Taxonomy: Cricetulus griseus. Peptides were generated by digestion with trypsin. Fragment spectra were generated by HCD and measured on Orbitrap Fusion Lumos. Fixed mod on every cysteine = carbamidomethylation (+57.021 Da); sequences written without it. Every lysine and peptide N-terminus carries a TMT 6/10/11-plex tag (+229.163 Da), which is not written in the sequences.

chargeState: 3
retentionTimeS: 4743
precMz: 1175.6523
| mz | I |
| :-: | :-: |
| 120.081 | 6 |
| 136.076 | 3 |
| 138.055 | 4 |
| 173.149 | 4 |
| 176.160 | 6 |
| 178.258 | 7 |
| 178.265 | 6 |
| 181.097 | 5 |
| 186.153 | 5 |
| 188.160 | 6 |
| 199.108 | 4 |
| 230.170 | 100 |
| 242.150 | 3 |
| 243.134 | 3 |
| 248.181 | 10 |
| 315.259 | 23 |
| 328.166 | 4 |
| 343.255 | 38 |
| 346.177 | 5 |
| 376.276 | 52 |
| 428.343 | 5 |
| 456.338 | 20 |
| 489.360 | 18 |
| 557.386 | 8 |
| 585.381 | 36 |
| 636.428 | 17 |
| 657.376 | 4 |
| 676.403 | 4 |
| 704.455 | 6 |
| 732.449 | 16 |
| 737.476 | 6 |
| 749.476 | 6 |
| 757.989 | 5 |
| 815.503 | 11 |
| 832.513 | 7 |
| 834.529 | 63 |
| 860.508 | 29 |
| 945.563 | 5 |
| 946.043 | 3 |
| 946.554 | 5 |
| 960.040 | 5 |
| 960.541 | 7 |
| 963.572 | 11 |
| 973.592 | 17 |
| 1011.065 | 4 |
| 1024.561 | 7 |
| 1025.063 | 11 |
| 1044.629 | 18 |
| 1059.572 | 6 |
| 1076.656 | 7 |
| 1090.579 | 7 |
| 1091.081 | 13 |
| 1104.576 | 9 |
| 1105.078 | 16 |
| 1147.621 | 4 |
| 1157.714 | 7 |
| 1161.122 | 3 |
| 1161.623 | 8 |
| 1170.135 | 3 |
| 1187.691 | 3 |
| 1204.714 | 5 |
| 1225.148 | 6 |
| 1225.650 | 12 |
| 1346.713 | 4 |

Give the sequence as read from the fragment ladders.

Precursor at m/z 1175.6523 and 3+, hence neutral mass 3523.935 Da.

y ions: C-terminus first, starting mass water plus a proton (19.018):
y1 376.276: +357.258 = K(+229.16)
y2 489.360: +113.084 = L/I
y3 636.428: +147.068 = F
y4 737.476: +101.048 = T
y5 834.529: +97.053 = P
y6 963.572: +129.043 = E
y7 1076.656: +113.084 = L/I
y8 1204.714: +128.058 = Q
Interval from the last y ion to the full peptide (MH+): 2320.23 = residues not identified by this step

The b series goes from the N-terminus, and its starting value is a proton (1.007):
b1 343.255: +342.248 = L/I with the terminal +229.16
b2 456.338: +113.083 = L/I
b3 585.381: +129.043 = E
b4 732.449: +147.068 = F
b5 860.508: +128.059 = Q
b6 973.592: +113.084 = L/I
b7 1044.629: +71.037 = A
b8 1157.714: +113.085 = L/I

Given the precursor mass, the b ion at 1157.714 and the y ion at 1204.714 break bonds that are 1163.52 apart: residues not identified by this step

Putting the steps together: LLEFQLAL<gap 1163.52>QLEPTFLK. This is not a full sequence. Mass does not tell L from I, so L stands for either.

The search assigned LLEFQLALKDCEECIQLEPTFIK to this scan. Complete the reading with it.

K(+229.16)DC(+57.02)EEC(+57.02)I weighs 1163.515, for the gap of 1163.52.
Whole peptide: calculated 3523.928 Da, measured 3523.935.

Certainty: 99%
Identified fragments: 120.081: imm F; 181.097: PT-H2O internal; 199.108: PT internal; 230.170: cleaved tag; 242.150: QL internal; 243.134: LE internal; 315.259: a1; 328.166: PTF-H2O internal; 343.255: b1; 346.177: PTF internal; 376.276: y1; 428.343: a2; 456.338: b2; 489.360: y2; 557.386: a3; 585.381: b3; 636.428: y3; 704.455: a4; 732.449: b4; 737.476: y4; 749.476: b9-NH3^2; 757.989: b9^2; 815.503: b10^2; 832.513: a5; 834.529: y5; 860.508: b5; 945.563: y6-H2O; 946.554: y6-NH3; 960.040: b12^2; 960.541: b12^2 M+1; 963.572: y6; 973.592: b6; 1024.561: b13^2; 1025.063: b13^2 M+1; 1044.629: b7; 1076.656: y7; 1104.576: b14^2; 1105.078: b14^2 M+1; 1157.714: b8; 1161.122: b15^2; 1161.623: b15^2 M+1; 1187.691: y8-NH3; 1204.714: y8; 1225.148: b16^2; 1225.650: b16^2 M+1